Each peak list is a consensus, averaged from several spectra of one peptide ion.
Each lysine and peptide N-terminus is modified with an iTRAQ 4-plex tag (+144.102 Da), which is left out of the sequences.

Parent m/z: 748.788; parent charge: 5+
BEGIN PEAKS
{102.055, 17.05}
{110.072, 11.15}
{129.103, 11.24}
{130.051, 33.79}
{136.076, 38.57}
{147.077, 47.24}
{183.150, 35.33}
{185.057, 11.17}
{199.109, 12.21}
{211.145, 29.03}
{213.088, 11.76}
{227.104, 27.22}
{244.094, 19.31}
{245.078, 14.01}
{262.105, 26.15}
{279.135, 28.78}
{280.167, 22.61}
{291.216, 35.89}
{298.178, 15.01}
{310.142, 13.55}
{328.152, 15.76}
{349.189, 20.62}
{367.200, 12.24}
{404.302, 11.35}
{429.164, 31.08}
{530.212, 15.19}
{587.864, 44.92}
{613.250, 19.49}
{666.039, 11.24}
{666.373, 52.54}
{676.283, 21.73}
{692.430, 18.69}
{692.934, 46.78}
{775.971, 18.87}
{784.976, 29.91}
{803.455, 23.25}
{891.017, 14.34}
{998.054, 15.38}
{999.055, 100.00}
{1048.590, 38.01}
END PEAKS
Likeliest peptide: KSPSDVKPLPSPDTDVPLSSVEIENPETSDQ (0.90)
Mods: only the fixed ones | Theoretical neutral mass: 3738.9053 Da | Explained intensity: 78% | Bond coverage: 10 of 30 | Order not shown by the fragments: K1-D5, V6-K7, P8-L9, P10-S11, P12-D13, T14-D15, P17-N25, P26-S29
Ions assigned: 102.055 [immonium E] | 130.051 [y1-NH3] | 147.077 [y1] | 183.150 [int PL-CO] | 199.109 [int PE-CO] | 211.145 [int PL] | 213.088 [int PD] | 227.104 [int PE] | 244.094 [y2-H2O] | 245.078 [y2-NH3] | 262.105 [y2] | 280.167 [int LPS-H2O] | 298.178 [int LPS] | 310.142 [int PET-H2O] | 328.152 [int PET] | 429.164 [int PDTD] | 530.212 [int PETSD] | 587.864 [b7 2+] | 613.250 [int PSPDTD] | 666.373 [b15 3+] | 676.283 [y6] | 692.934 [b9 2+] | 775.971 [b11-H2O 2+] | 784.976 [b11 2+] | 803.455 [b5] | 891.017 [b13 2+] | 999.055 [b15 2+] | 1048.590 [b16 2+]

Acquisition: In terms of species, the sample is from Plasmodium falciparum. Fragmentation = HCD.